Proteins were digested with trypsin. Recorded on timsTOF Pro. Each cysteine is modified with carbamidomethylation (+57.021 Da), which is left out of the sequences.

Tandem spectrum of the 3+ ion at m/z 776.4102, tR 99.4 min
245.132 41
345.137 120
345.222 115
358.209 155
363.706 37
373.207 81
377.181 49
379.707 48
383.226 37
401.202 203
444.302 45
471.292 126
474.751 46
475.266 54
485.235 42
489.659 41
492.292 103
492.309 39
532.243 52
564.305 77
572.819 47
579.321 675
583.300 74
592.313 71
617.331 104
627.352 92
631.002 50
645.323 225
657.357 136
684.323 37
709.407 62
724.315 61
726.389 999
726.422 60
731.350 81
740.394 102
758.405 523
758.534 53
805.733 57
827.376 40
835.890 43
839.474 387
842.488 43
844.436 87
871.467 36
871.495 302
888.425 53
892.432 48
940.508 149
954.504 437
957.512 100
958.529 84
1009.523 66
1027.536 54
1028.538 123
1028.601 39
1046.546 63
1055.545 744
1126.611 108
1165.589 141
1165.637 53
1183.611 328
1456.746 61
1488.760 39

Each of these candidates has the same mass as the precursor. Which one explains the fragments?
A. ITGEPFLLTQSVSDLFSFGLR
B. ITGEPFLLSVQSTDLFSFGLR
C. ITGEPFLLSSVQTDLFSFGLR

The answer is C, ITGEPFLLSSVQTDLFSFGLR.

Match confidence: almost certain, 99%
Peaks accounted for:
* 345.137 = int. QTD
* 345.222 = y3
* 358.209 = int. PFL
* 363.706 = y6(2+)
* 373.207 = a4
* 401.202 = b4
* 471.292 = int. PFLL
* 475.266 = y4-NH3
* 492.292 = y4
* 579.321 = y5
* 583.300 = y10-H2O(2+)
* 592.313 = y10(2+)
* 617.331 = a6
* 645.323 = b6
* 726.389 = y6
* 740.394 = b7-H2O
* 758.405 = b7
* 839.474 = y7
* 871.495 = b8
* 940.508 = b9-H2O
* 954.504 = y8
* 958.529 = b9
* 1027.536 = b10-H2O
* 1028.538 = y18(2+)
* 1055.545 = y9
* 1126.611 = b11-H2O
* 1165.589 = y10-H2O
* 1183.611 = y10
* 1456.746 = y13
* 1488.760 = b14